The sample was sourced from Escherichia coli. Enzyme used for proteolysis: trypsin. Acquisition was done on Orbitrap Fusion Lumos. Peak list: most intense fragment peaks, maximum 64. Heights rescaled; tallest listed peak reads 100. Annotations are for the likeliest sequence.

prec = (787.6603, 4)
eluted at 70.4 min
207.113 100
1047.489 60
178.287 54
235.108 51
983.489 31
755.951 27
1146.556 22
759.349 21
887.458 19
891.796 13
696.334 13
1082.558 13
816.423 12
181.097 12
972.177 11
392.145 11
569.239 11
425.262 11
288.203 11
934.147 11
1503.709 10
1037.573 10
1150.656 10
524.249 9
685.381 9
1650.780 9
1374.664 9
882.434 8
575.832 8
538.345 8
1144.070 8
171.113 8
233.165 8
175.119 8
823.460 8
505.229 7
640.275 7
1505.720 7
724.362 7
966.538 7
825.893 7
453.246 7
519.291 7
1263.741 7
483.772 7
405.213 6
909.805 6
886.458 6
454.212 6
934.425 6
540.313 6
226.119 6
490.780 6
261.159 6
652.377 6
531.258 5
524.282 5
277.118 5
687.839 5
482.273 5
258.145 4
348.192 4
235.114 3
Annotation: int(LG) at 171.113; y1 at 175.119; a2 at 207.113; int(PQ) at 226.119; int(FL-CO) at 233.165; b2 at 235.108; int(SGL) at 258.145; int(FL) at 261.159; int(FE) at 277.118; y2 at 288.203; b3 at 348.192; int(FED) at 392.145; b4 at 405.213; y3 at 425.262; int(PQQV) at 453.246; int(KPQQ) at 482.273; int(LFED) at 505.229; y8++ at 524.249; int(PQQVA) at 524.282; y4 at 538.345; y5 at 685.381; y11++ at 687.839; y6 at 816.423; y7-CH4SO at 823.460; y13++ at 825.893; y14++ at 882.434; y7 at 887.458; y25+++ at 934.147; y8-CH4SO at 983.489; y8 at 1047.489; y9-CH4SO at 1082.558; y19++ at 1144.070; y9 at 1146.556; y11 at 1374.664; y12 at 1503.709; y13 at 1650.780
Candidates:
#1 SFLGASGLKPQQVALFEDLVC[Carbamidomethyl]AMM[Oxidation]LHIR | 95%
Modified residues: carbamidomethylation on C21 and oxidation on M24 | Theoretical neutral mass: 3146.6079 Da | Mass error: +1.3 ppm | Cleavages seen: 17 of 27 | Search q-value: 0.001 | From protein: Uncharacterized chaperone protein YegD (yegD, P36928) | Location: 111-138 | Taxon: Escherichia coli | Stretches of unproven order: S1-F2, A5-K9, P10-A14, D18-L19